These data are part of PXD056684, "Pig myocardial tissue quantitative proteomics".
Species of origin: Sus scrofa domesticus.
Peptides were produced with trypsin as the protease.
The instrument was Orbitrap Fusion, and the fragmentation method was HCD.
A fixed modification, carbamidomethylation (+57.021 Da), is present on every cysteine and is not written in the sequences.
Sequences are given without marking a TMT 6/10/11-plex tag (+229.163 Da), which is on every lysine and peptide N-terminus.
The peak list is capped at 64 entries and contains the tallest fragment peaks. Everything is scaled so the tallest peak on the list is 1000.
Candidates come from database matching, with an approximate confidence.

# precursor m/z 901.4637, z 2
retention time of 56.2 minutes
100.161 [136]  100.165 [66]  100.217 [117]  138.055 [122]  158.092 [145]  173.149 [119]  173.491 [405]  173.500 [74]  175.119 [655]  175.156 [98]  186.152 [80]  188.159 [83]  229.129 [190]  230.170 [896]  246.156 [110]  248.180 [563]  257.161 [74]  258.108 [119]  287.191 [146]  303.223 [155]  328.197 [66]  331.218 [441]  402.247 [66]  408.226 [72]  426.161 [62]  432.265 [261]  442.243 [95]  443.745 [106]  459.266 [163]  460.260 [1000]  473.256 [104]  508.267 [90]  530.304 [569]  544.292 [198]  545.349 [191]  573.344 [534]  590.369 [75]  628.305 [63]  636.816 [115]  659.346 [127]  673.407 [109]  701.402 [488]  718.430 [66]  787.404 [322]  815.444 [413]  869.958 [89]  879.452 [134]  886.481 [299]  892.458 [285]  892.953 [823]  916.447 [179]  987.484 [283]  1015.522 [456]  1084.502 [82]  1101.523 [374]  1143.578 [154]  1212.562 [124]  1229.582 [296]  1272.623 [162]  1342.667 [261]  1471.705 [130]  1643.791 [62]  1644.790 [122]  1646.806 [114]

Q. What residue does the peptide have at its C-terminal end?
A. Arginine, written R.

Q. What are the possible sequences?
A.
  TELQNAEQEAGGVAR | 0.99

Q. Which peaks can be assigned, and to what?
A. 158.092 is y1-17; 175.119 is y1; 229.129 is y2-17; 230.170 is tag ion; 246.156 is y2; 258.108 is int. EQ; 303.223 is a1; 328.197 is y3-17; 331.218 is b1; 402.247 is y4; 432.265 is a2; 459.266 is y5; 460.260 is b2; 530.304 is y6; 545.349 is a3; 573.344 is b3; 659.346 is y7; 673.407 is a4; 701.402 is b4; 787.404 is y8; 815.444 is b5; 886.481 is b6; 892.458 is p-18(2+); 892.953 is p-17(2+); 916.447 is y9; 987.484 is y10; 1015.522 is b7; 1084.502 is y11-17; 1101.523 is y11; 1143.578 is b8; 1212.562 is y12-17; 1229.582 is y12; 1272.623 is b9; 1342.667 is y13; 1471.705 is y14

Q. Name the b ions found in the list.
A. b1, b2, b3, b4, b5, b6, b7, b8 and b9.

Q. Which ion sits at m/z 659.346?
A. The ion y7 accounts for m/z 659.346: the last 7 residues (EAGGVAR), charge 1+.

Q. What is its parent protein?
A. non-specific serine/threonine protein kinase (A0A8D1NFF7), residues 4643 to 4657 (not unique: other genes encoding it, 8).